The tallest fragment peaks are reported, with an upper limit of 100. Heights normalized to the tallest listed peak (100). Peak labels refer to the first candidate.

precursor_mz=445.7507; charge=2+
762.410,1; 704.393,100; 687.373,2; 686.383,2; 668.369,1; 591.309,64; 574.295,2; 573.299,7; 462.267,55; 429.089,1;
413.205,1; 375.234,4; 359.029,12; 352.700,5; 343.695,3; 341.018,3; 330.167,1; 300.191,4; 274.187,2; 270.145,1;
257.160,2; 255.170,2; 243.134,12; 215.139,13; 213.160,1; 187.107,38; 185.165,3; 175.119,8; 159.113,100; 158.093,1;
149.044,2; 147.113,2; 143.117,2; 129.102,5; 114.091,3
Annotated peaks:
175.119 y1 +R
274.187 y2 +V
375.234 y3 +T
462.267 y4 +S
591.309 y5 +E
704.393 y6 +I
352.700 y6^2
187.107 b2 +SV
300.191 b3 +I
158.093 y1-NH3
257.160 y2-NH3
573.299 y5-H2O
686.383 y6-H2O
687.373 y6-NH3
343.695 y6-H2O^2
159.113 a2
185.165 int(VI-CO)
213.160 int(VI)
215.139 int(IE-CO)
243.134 int(IE)
330.167 int(IES)
Best hit: SVIESTVR
Confidence: 0.99
Molecular formula: C37H67N11O14 | Calculated monoisotopic mass: 889.4869 Da | Intensity explained: 92% | Bonds covered: 6 of 7 | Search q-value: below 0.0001 | Taxon: [Clostridium] asparagiforme | Measured neutral mass: 889.487 Da

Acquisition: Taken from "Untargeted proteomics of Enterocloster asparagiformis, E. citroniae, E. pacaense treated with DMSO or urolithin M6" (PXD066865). Sample conditions: material: cell lysate; treatment: vehicle (DMSO); time: 4 h. enzyme=trypsin. Instrument = Orbitrap Fusion.